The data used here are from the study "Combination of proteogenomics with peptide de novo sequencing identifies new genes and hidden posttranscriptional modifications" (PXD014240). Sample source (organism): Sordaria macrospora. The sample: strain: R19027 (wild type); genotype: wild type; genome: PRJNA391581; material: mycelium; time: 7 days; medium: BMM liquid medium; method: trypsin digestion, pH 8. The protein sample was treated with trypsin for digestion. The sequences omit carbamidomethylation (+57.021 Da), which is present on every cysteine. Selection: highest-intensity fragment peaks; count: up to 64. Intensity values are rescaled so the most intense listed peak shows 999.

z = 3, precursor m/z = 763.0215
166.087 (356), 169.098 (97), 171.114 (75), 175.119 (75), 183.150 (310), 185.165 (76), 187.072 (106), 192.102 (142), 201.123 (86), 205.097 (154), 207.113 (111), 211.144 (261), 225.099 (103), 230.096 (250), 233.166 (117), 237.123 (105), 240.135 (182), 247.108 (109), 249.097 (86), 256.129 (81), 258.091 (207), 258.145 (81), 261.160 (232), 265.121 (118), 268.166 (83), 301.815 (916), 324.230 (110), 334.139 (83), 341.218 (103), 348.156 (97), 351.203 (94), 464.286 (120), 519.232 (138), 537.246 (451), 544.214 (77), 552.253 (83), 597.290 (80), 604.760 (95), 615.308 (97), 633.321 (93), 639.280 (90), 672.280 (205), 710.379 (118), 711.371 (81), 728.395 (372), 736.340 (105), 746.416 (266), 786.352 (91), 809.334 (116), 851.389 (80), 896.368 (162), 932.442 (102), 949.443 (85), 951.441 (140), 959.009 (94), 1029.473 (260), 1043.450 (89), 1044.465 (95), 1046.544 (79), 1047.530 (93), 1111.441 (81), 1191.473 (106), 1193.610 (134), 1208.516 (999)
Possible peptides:
1) YTTGPILFGEPCTNAQHSFF (90%)
Monoisotopic mass: 2286.0416 Da
Error: +0.5 ppm
Matched intensity: 42%
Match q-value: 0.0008
Protein's organism: Sordaria macrospora
Measured neutral mass: 2286.043 Da
Specificity: one end was not made by the enzyme
Order taken from the database: Y1-T2, T3-I6, F8-E10, T13-N14, A15-Q16, H17-F19
Annotation:
166.087 356 y1
169.098 97 ?
171.114 75 ?
175.119 75 ?
183.150 310 ?
185.165 76 ?
187.072 106 ?
192.102 142 ?
201.123 86 ?
205.097 154 ?
207.113 111 ?
211.144 261 ?
225.099 103 ?
230.096 250 ?
233.166 117 ?
237.123 105 a2
240.135 182 ?
247.108 109 b2-H2O
249.097 86 ?
256.129 81 int(TGP)
258.091 207 ?
258.145 81 ?
261.160 232 ?
265.121 118 b2
268.166 83 int(GPI)
301.815 916 ?
324.230 110 int(PIL)
334.139 83 int(FGE)
341.218 103 ?
348.156 97 b3-H2O
351.203 94 ?
464.286 120 ?
519.232 138 y4-H2O
537.246 451 y4
544.214 77 ?
552.253 83 ?
597.290 80 ?
604.760 95 y10++
615.308 97 b6-H2O
633.321 93 b6
639.280 90 ?
672.280 205 int(PCTNAQ)
710.379 118 ?
711.371 81 ?
728.395 372 b7-H2O
736.340 105 y6
746.416 266 b7
786.352 91 ?
809.334 116 ?
851.389 80 ?
896.368 162 ?
932.442 102 ?
949.443 85 ?
951.441 140 y8
959.009 94 ?
1029.473 260 ?
1043.450 89 ?
1044.465 95 ?
1046.544 79 ?
1047.530 93 ?
1111.441 81 y9
1191.473 106 y10-NH3
1193.610 134 ?
1208.516 999 y10